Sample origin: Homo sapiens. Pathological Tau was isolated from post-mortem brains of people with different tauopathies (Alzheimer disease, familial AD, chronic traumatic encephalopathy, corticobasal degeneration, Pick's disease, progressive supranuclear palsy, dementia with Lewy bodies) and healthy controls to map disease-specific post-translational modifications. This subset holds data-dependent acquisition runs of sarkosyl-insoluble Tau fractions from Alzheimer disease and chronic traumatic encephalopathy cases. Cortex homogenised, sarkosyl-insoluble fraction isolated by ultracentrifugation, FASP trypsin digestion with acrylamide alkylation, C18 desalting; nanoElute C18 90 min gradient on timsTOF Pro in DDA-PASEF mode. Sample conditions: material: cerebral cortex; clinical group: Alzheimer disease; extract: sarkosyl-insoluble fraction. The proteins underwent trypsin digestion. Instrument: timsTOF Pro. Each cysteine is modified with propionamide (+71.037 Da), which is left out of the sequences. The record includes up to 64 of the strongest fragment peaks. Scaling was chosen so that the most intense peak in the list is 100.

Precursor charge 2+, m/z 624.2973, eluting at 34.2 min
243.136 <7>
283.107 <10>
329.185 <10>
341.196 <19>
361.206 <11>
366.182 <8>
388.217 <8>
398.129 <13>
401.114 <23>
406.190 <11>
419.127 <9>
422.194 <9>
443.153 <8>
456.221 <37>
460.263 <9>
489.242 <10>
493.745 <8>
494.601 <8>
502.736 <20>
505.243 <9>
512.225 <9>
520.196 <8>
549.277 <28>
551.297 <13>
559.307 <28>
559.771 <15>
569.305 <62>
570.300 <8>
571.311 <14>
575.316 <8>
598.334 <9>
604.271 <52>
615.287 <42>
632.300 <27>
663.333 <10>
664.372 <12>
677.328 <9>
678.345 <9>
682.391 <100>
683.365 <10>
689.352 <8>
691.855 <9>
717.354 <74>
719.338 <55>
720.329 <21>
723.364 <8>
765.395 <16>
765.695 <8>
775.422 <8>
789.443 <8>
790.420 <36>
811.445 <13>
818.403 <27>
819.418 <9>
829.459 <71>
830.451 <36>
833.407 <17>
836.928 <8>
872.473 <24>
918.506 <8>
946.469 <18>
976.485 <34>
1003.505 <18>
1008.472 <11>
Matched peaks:
341.20 → y3
401.11 → b3-H2O
419.13 → b3
456.22 → y4
493.75 → y8-NH3++
551.30 → y5-H2O
559.77 → y9++
569.31 → y5
615.29 → precursor-H2O++
682.39 → y6
811.45 → y7-H2O
829.46 → y7
1003.51 → y8
Rank 1: EDCFILDHGK
Reliability: secure
Modified residues: only the fixed ones; Elemental formula: C54H82N14O18S; Theoretical neutral mass: 1246.5652 Da; Matched intensity: 34%; Bond coverage: 7 of 9; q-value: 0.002; Peptide ends: one end was not made by the enzyme